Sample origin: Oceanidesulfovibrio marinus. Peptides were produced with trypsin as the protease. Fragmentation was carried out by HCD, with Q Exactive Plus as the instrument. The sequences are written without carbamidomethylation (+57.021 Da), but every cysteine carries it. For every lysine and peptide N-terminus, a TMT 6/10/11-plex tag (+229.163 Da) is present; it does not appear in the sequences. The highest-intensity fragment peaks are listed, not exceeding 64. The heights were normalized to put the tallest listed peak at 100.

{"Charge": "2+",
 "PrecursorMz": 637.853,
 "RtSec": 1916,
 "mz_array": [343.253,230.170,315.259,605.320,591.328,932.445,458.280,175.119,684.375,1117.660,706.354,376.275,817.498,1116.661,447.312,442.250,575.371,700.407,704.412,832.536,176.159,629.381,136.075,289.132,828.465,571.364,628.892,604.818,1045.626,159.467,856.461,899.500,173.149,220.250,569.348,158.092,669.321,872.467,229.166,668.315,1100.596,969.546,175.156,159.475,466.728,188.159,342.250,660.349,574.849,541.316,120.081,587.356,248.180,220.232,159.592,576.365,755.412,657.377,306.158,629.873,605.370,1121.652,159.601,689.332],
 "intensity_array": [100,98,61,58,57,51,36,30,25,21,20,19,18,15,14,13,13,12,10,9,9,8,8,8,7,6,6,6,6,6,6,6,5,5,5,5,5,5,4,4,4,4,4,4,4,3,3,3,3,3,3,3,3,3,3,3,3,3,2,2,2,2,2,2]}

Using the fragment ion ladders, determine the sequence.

Precursor: m/z 637.853; charge: 2+; neutral mass: 1273.691 Da.

The y series is read from the C-terminus and starts from water plus a proton (19.018):
y1 175.119: +156.101 = R
y2 306.158: +131.039 = M
y? 591.328: +285.170 = an unresolved gap
y? 706.354: +115.026 = a mass that would fit D
y? 932.445: +226.091 = possibly E + P (order not shown)
Going from the last y ion to the whole peptide (MH+): 342.25 = L/I with the terminal +229.16

From the N-terminus, the b series, with one proton (1.007) as its origin:
b1 343.253: +342.246 = L/I with the terminal +229.16
b3 569.348: +226.095 = possibly E + P (order not shown)
b4 684.375: +115.027 = a mass that would fit D
b5 755.412: +71.037 = A
b6 856.461: +101.049 = T
b7 969.546: +113.085 = L/I
Going from the last b ion to the whole peptide (MH+ minus water): 287.14 = possibly M + R, or T + W (order not shown)

Result: L(226.095 Da)(115.027 Da)ATLMR, incomplete where a mass is shown. Each L may be isoleucine.

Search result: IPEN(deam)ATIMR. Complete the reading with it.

- PE: calculated 226.095, observed 226.095
- N(deam): calculated 115.027, observed 115.027
Peptide mass: 1273.690 Da (calculated).

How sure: high
Identified fragments:
- 343.253: b1
- 230.170: tag ion
- 315.259: a1
- 591.328: y5
- 932.445: y8
- 175.119: y1
- 684.375: b4
- 706.354: y6
- 289.132: y2-17
- 828.465: a6
- 856.461: b6
- 569.348: b3
- 158.092: y1-17
- 969.546: b7
- 466.728: y8(2+)
- 755.412: b5
- 306.158: y2
- 689.332: y6-17